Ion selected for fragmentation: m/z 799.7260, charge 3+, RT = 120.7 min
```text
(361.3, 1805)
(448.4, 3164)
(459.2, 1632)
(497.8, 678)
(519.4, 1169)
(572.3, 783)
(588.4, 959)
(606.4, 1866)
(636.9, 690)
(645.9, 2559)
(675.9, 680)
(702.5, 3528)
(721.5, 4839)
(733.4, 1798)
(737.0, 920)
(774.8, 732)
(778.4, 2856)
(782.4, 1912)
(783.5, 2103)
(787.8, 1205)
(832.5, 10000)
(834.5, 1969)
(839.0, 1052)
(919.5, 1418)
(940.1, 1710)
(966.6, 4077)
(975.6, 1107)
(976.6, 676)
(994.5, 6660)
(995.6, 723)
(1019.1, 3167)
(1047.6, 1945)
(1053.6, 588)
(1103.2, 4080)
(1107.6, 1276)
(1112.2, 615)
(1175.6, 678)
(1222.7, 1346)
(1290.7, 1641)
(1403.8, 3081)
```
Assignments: 448.4 y4, 519.4 y5 +A, 606.4 y6 +S, 721.5 y7 +D, 834.5 y8 +I, 994.5 y9 +C[Carbamidomethyl], 497.8 y9++, 1107.6 y10 +I, 1222.7 y11 +D, 675.9 y12++ +Q, 783.5 y14++ +SQ, 733.4 b5, 832.5 b6 +V, 919.5 b7 +S, 1047.6 b8 +Q, 1175.6 b9 +Q, 1290.7 b10 +D, 645.9 b10++, 1403.8 b11 +I, 702.5 b11++, 782.4 b12++ +C[Carbamidomethyl], 839.0 b13++ +I, 940.1 b15++ +DS, 975.6 b16++ +A, 1112.2 b19++ +SSV, 636.9 b10-H2O++, 966.6 b16-H2O++, 1053.6 b18-H2O++, 1103.2 b19-H2O++, 361.3 y3 or b1, 588.4 y6-H2O or b9++, 1019.1 y19++ or b17++, 995.6 y9 M+1
Interpretation: [TMT6plex]-MGSDLVSQQDIC[Carbamidomethyl]IDSASSVR [99%]
Mods: a TMT 6/10/11-plex tag on the N-terminus and carbamidomethylation on C12; Elemental formula: C94[13C]4H166N27[15N]O37S2; Calculated mass: 2396.1515 Da; Share of listed intensity explained: 89%; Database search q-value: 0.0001; Order not fixed by the main ion series: M1-L5, S17-V19

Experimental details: Species: Homo sapiens. The sample: run type: fraction series; strain: Jurkat; material: cells; health: T-cell acute lymphoblastic leukemia cell line; time: 4 hours; tmt channels: vehicle (DMSO) x3, ALV1 1 µM, ALV2 1 µM; fraction: 19. The protein sample was treated with trypsin for digestion. MS2 spectra: CID, acquired on Orbitrap Fusion Lumos. Fragment tolerance: 0.5 m/z.